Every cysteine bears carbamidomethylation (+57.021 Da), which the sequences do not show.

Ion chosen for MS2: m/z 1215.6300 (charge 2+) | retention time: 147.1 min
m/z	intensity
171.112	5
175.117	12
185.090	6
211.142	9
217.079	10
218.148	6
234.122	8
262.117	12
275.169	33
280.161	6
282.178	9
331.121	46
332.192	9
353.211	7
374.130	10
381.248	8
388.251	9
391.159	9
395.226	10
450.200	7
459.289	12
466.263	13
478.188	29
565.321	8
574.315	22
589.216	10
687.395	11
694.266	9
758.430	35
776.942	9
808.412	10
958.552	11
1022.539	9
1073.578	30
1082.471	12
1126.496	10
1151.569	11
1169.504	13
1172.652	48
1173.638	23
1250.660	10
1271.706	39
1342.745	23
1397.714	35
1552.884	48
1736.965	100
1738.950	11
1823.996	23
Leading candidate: SENFESPSPLAVVDSIAIDAIGAK
Probability: 0.90
Elemental formula: C107H172N26O38
Theoretical neutral mass: 2429.2326 Da
Share of listed intensity explained: 77%
Cleavages seen: 18 of 23
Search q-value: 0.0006
Neutral mass: 2429.245 Da
Order taken from the database: S1-E2, P7-S8, P9-L10, S15-I16, A23-K24
Fragment ions: internal AV (171.112) | internal SP (185.090) | internal PL (211.142) | b2 (217.079) | y2 (218.148) | internal NF-28 (234.122) | internal NF (262.117) | y3 (275.169) | internal PLA (282.178) | b3 (331.121) | internal PLAV (381.248) | y4 (388.251) | internal ENF (391.159) | internal PSPL (395.226) | y5 (459.289) | internal PSPLA (466.263) | b4 (478.188) | y6 (574.315) | b5-18 (589.216) | y7 (687.395) | b6 (694.266) | y8 (758.430) | y16^2 (776.942) | y10 (958.552) | y11 (1073.578) | y12 (1172.652) | y13 (1271.706) | y14 (1342.745) | y16 (1552.884) | y18 (1736.965) | y19 (1823.996)

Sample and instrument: The protease here was trypsin. Acquisition instrument: Q Exactive.